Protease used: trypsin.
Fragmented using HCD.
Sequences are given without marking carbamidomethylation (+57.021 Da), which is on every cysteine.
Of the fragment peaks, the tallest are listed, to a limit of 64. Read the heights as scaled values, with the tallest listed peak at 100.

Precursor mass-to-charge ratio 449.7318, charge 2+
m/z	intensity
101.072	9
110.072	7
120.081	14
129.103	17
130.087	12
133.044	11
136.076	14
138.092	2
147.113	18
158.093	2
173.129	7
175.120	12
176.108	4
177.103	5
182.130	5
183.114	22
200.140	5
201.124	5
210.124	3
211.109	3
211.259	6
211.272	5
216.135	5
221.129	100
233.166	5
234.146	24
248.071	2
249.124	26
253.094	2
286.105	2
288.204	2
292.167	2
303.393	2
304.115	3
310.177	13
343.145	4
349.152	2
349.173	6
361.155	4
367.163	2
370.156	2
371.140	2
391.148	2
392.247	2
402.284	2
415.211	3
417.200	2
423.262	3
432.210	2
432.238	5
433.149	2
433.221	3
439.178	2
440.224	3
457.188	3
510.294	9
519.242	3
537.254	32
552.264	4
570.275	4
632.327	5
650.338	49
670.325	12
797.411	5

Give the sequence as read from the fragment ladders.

Precursor m/z 449.7318, charge 2+, neutral mass 897.449 Da.

y ions, from the C-terminus, starting at water plus a proton (19.018):
y1 147.113: +128.095 = K
y2 234.146: +87.033 = S
y3 349.173: +115.027 = D
y5 537.254: +188.081 = possibly G + M, or S + T
y6 650.338: +113.084 = L/I
y7 797.411: +147.073 = F
Final y -> MH+: 101.05 = T

Sequence with mass gaps: TFL[gap 188.081]DSK. Read L as L or I.

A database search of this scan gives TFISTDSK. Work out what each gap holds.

Gap 188.081 -> ST (188.080)
The peptide's calculated mass is 897.444 Da.

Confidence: 99%
Peak identities:
* 147.11 = y1
* 234.15 = y2
* 349.17 = y3
* 537.25 = y5
* 650.34 = y6
* 797.41 = y7
* 249.12 = b2
* 129.10 = y1-H2O
* 130.09 = y1-NH3
* 216.14 = y2-H2O
* 432.21 = y4-H2O
* 519.24 = y5-H2O
* 632.33 = y6-H2O
* 221.13 = a2
* 173.13 = int. IS-CO
* 183.11 = int. IS-H2O
* 201.12 = int. IS
* 286.11 = int. STD-H2O
* 304.12 = int. STD
* 391.15 = int. STDS
* 417.20 = int. ISTD
* 120.08 = imm. F